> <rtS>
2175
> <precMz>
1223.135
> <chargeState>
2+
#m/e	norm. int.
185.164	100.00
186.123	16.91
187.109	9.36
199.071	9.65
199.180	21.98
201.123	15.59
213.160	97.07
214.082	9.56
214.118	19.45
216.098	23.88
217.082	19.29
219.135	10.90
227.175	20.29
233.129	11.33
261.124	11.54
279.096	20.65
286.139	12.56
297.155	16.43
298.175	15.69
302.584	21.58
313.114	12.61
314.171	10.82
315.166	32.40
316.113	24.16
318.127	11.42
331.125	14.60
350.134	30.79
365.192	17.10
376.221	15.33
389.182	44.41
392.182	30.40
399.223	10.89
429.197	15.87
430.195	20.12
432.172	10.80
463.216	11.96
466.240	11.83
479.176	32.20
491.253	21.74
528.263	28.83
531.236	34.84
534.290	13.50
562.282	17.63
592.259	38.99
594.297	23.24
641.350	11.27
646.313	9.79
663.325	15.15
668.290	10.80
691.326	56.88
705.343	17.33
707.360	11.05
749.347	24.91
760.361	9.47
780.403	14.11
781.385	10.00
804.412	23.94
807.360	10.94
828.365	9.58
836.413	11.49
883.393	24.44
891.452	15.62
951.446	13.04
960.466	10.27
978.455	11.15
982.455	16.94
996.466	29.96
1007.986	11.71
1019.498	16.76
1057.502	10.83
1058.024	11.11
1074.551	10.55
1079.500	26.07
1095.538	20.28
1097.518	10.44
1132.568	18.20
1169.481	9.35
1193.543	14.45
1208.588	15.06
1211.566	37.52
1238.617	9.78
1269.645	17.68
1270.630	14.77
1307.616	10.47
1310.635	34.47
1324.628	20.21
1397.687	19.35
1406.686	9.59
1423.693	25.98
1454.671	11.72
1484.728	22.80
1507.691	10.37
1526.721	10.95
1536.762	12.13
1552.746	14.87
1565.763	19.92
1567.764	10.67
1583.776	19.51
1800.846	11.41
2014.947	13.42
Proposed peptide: VLYDAEISQIHQSVTDTNVILS - high
Chemical formula: C107H173N27O38
Calculated mass: 2444.2435 Da
Observed mass: 2444.255 Da
What each peak is: a2+ 185.164 | y2-H2O+ 201.123 | b2+ 213.160 | y2+ 219.135 | QSV-H2O internal 297.155 | DTN-H2O internal 313.114 | AEI internal 314.171 | QSV internal 315.166 | DAE internal 316.113 | TDT internal 318.127 | DTN internal 331.125 | YDA internal 350.134 | b3+ 376.221 | LYD internal 392.182 | DAEI internal 429.197 | TDTN internal 432.172 | LYDA internal 463.216 | SQIH internal 466.240 | YDAE internal 479.176 | b4+ 491.253 | a5+ 534.290 | b5+ 562.282 | b6+ 691.326 | b7+ 804.412 | b8+ 891.452 | b18++ 1007.986 | b9+ 1019.498 | b19++ 1057.502 | b10+ 1132.568 | b11+ 1269.645 | b12+ 1397.687 | b13+ 1484.728 | b14-H2O+ 1565.763 | b14+ 1583.776 | b18+ 2014.947

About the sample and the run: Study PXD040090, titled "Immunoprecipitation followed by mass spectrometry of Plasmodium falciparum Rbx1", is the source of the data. Biological source: Plasmodium falciparum 3D7. Conditions of this sample: treatment: Myc-Trap immunoprecipitation; extract: anti-Myc immunoprecipitate eluate. The protein sample was treated with trypsin for digestion. The fragmentation method was HCD, and the measurements were made on Q Exactive HF.